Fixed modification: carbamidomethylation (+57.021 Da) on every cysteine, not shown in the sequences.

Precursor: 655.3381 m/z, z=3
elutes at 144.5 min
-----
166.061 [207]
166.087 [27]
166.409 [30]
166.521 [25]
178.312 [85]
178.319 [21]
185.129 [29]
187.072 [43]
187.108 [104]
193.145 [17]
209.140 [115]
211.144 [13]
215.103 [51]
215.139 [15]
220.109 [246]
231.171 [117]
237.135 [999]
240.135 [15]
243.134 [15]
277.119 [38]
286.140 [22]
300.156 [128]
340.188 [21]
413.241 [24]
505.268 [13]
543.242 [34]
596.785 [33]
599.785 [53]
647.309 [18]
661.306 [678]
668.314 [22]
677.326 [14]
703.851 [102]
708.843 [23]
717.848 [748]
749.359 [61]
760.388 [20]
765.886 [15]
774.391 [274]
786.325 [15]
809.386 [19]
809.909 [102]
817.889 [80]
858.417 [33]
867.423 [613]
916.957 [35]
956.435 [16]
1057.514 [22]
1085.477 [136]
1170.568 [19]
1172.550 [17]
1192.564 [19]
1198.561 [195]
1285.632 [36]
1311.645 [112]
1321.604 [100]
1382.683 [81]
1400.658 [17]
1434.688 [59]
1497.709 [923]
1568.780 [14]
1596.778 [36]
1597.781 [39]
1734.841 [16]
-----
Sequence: VHPDLDRETEEILADVL
Est. probability: 0.99
Next best: nothing close
PTMs: none
Calculated monoisotopic mass: 1962.9898 Da
Precursor mass error: +1.3 ppm
Bonds covered: 9 of 16
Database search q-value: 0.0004
Source protein: Eukaryotic translation initiation factor 6 (EIF6, P56537)
Location: 117-133
Protein's organism: Homo sapiens
Observed mass: 1962.992 Da
Order taken from the database: V1-H2, P3-D6, R7-E10
Interpreted peaks:
b2: 237.135
b12++: 717.848
b11++: 661.306
b15++: 867.423
b13++: 774.391
internal LAD: 300.156
y2: 231.171
a2: 209.140
internal DV-CO: 187.108
b14++: 809.909
b11: 1321.604
b12: 1434.688
internal DV: 215.103
internal AD: 187.072
b16++: 916.957
b15-H2O++: 858.417
b10++: 596.785
internal LA: 185.129
internal ILAD: 413.241
b12-H2O++: 708.843
internal ADV: 286.140
b10: 1192.564
internal EI-CO: 215.139
internal EI: 243.134
b6: 677.326

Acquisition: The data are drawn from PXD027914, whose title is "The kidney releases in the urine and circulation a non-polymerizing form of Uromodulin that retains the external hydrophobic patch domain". The material is from Homo sapiens. Experimental condition: method: Orbitrap Fusion Lumos, chymotrypsin digest, EThcD. Cleaved with chymotrypsin. Fragmentation = HCD.